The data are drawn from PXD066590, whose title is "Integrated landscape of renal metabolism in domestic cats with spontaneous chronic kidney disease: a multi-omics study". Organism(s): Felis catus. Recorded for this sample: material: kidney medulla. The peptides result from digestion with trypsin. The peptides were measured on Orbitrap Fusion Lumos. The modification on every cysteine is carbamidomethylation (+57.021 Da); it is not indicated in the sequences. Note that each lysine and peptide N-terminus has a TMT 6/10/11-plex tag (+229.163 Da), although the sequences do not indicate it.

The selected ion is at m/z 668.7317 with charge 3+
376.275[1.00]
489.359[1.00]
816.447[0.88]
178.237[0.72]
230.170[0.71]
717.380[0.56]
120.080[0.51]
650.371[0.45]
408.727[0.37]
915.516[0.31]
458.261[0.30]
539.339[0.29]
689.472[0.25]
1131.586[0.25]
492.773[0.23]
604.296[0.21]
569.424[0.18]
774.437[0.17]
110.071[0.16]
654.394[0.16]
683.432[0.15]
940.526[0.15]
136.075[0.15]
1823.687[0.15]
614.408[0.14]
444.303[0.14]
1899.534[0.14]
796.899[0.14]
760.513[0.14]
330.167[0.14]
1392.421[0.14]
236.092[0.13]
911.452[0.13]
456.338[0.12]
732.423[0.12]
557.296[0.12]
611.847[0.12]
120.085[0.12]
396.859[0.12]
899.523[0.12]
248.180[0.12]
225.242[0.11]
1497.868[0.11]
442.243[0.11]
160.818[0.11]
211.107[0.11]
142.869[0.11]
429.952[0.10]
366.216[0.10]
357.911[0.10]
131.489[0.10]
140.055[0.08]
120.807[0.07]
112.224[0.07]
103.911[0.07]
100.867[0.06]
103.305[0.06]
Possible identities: {"CVDLVVSELATVIK": "very high"}
Mods: only the fixed ones
Formula: C84[13C]8H160N18[15N]2O26S
Error: -0.5 ppm
Bond coverage: 9 of 13
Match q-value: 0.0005
Protein match: dynamin GTPase (DNM2, A0ABI8ALA5)
Protein's organism: Felis catus
Measured neutral mass: 2003.173 Da
Order not fixed by the main ion series: C1-D3, S7-E8, T11-V12
Ion assignments: cleaved tag = 230.170, internal SEL = 330.167, y1 = 376.275, y2 = 489.359, b3 = 604.296, y4 = 689.472, b4 = 717.380, y5 = 760.513, b5 = 816.447, b6 = 915.516, b8 = 1131.586